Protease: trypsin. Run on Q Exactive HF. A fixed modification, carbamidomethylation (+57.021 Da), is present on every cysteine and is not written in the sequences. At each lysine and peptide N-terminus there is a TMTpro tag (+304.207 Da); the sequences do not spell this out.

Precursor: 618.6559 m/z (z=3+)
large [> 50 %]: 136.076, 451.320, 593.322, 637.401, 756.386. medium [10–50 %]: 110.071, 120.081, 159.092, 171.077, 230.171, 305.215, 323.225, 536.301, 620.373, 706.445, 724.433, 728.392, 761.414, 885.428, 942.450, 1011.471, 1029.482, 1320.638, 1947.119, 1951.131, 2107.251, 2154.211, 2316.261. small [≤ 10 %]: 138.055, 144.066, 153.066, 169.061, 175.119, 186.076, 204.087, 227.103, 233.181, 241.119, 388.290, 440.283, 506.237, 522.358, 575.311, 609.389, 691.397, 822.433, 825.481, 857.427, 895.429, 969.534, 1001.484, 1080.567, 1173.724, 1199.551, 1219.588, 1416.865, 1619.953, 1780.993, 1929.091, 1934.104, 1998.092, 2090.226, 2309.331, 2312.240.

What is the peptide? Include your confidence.
SGSGYEGSTSWK (0.99)

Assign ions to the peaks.
- y1, 451.32
- y2, 637.40
- y3, 724.43
- y4, 825.48
- y6, 969.53
- b3, 536.30
- b4, 593.32
- b5, 756.39
- b6, 885.43
- b7, 942.45
- b8, 1029.48
- y2-NH3, 620.37
- y7-H2O, 1080.57
- b4-H2O, 575.31
- b8-H2O, 1011.47
- b10-H2O, 1199.55
- a5, 728.39
- a8, 1001.48
- immonium Y, 136.08
- immonium W, 159.09
- tag ion, 305.22

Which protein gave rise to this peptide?
C-type lectin domain family 2 member L (Clec2l, Q0ZCA7), residues 45 to 56.